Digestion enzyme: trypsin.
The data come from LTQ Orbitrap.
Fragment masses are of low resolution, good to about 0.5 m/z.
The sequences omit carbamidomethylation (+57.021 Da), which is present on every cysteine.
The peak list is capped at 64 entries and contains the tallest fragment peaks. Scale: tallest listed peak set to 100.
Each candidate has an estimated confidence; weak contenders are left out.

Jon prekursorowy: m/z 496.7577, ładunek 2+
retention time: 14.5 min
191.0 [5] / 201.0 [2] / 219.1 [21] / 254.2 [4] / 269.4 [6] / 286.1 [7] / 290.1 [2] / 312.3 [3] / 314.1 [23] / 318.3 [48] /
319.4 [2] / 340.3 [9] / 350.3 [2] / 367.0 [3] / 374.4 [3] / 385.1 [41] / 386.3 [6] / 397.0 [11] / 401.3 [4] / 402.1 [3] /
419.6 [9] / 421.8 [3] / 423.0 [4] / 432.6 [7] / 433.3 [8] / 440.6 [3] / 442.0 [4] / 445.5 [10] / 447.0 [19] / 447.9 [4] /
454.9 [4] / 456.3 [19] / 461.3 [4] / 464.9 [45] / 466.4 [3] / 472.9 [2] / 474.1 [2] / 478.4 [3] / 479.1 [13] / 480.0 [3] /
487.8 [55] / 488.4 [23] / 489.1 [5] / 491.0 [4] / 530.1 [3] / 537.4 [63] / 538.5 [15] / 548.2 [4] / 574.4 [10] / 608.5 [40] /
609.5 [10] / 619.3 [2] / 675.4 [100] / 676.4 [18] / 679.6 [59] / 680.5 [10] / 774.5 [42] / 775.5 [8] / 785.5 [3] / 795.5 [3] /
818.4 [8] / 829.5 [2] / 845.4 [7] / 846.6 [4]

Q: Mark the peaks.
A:
ion	m/z
b2	219.1
b3	318.3
y3	374.4
b4-H2O	401.3
y4	445.5
precursor-H2O++	487.8
y5	574.4
b6	619.3
y6	675.4
y6 iso1	676.4
y7	774.5
y7 iso1	775.5
b8-NH3	829.5

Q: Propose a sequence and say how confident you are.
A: M(ox)AVTEANLK 0.99

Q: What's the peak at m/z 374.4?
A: The annotation at m/z 374.4 is y3, which stands for the last 3 residues (NLK), charge 1+.